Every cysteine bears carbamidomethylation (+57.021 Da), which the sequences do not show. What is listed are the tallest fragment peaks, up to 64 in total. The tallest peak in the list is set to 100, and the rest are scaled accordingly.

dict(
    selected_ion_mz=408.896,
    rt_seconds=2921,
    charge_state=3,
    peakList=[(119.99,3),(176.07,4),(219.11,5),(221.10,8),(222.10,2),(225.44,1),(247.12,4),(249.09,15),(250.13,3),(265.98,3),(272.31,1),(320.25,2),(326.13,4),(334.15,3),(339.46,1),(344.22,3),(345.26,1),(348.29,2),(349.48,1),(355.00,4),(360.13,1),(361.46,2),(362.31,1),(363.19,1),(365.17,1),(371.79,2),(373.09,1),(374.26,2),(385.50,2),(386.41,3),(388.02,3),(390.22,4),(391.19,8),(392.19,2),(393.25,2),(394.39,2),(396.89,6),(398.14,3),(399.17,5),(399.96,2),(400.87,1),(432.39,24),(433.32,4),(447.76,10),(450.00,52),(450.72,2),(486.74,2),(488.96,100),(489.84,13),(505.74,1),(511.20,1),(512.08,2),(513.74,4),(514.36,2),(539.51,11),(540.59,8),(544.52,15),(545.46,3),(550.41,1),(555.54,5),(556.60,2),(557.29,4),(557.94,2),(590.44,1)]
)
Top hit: FTIADKVGFAR 0.99
Chemical formula: C57H89N15O15 | Intensity explained: 57% | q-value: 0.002 | Measured neutral mass: 1223.666 Da | Termini: one end was not made by the enzyme | Order not shown by the fragments: D5-V7, G8-R11
Peak annotations:
y(9)²⁺	488.96
y(4)	450.00
y(8)²⁺	432.39
b(2)	249.09
y(10)²⁺	539.51
a(2)	221.10
y(7)²⁺	396.89
b(3)-H2O	344.22
a(3)	334.15

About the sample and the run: Protease used: trypsin. Tandem mass spectra were obtained on LTQ Orbitrap Elite by means of CID fragmentation. Fragment tolerance: 0.5 m/z.